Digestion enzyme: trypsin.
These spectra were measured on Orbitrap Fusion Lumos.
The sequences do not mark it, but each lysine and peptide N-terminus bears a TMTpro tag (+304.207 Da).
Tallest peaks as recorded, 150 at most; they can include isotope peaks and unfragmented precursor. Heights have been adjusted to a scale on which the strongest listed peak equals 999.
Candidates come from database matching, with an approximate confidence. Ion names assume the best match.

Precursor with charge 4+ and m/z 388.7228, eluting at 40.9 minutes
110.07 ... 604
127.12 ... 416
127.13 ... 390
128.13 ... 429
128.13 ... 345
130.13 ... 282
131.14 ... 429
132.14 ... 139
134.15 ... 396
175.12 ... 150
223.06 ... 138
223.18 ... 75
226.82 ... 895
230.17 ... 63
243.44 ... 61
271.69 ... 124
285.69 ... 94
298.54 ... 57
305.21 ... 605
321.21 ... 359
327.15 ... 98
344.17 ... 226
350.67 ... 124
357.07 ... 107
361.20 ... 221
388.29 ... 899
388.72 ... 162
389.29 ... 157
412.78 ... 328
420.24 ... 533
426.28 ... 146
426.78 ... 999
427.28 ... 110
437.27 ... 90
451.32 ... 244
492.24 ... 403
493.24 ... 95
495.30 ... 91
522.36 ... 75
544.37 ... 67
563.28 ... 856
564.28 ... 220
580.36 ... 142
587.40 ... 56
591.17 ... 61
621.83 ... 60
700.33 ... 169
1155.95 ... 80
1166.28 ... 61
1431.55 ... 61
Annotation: 175.12 = y1, 361.20 = y2, 492.24 = y3, 563.28 = y4, 700.33 = y5, 350.67 = y5(2+), 420.24 = b1, 426.78 = b2(2+), 495.30 = b3(2+), 344.17 = y2-NH3, 388.72 = precursor(4+), 110.07 = imm. H, 305.21 = intact tag, 127.12 = reporter, 127.13 = reporter, 128.13 = reporter, 128.13 = reporter, 130.13 = reporter, 131.14 = reporter, 132.14 = reporter, 134.15 = reporter, 427.28 = b2(2+) M+1, 493.24 = y3 M+1, 564.28 = y4 M+1
Best hit: DKHAMWR, very strong
Elemental formula: C57[13C]14H112N16[15N]4O16S
Precursor mass error: -1.0 ppm
Cleavages seen: 6 of 6
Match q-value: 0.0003